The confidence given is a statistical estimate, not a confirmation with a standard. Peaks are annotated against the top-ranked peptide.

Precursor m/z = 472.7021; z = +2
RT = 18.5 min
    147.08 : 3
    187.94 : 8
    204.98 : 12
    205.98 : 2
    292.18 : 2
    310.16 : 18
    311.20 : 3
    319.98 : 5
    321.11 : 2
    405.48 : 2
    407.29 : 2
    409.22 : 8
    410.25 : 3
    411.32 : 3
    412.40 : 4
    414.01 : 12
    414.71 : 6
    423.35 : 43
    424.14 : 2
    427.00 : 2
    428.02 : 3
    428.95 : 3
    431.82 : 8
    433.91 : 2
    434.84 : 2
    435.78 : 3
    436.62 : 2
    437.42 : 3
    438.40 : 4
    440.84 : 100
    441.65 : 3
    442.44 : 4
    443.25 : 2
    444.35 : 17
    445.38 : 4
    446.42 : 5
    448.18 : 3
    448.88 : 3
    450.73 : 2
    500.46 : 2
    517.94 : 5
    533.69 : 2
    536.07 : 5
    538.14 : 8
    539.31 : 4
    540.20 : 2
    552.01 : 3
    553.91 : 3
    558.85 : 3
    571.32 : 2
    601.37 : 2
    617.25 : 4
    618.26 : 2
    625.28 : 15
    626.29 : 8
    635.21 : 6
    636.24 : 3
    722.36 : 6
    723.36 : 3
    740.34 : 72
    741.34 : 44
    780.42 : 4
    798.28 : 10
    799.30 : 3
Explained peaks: y_1 at 147.08, y_2 at 310.16, y_3 at 409.22, y_5 at 625.28, y_6 at 740.34, y_7 2+ at 444.35, b_2 at 204.98, b_3 at 319.98, b_5 at 536.07, b_6 at 635.21, b_7 at 798.28, y_6-H2O at 722.36, b_6-H2O at 617.25, b_6-H2O 13C at 618.26, y_5 13C at 626.29, b_6 13C at 636.24, y_6 13C at 741.34, b_7 13C at 799.30
Likeliest peptide: GM(+15.99)DSEVYK, probability 99%
Formula: C39H61N9O16S | Monoisotopic mass: 943.3957 Da | Mass error: -6.4 ppm | Matched intensity: 45% | Backbone bonds with an ion: 6 of 7 | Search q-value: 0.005 | Order not fixed by the main ion series: S4-E5

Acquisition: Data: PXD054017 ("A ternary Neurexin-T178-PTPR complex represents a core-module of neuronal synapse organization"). Species listed for the study: Mus musculus and Rattus norvegicus. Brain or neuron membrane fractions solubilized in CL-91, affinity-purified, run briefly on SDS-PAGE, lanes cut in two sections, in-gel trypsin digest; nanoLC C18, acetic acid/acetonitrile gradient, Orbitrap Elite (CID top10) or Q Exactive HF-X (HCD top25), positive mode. The sample: material: brain membrane fraction; treatment: affinity purification with anti-TAFA2; method: Orbitrap Elite, CID top10. Proteins were digested with trypsin. Tandem mass spectra were obtained by CID. The fragment scans are low resolution (about ±0.5 m/z).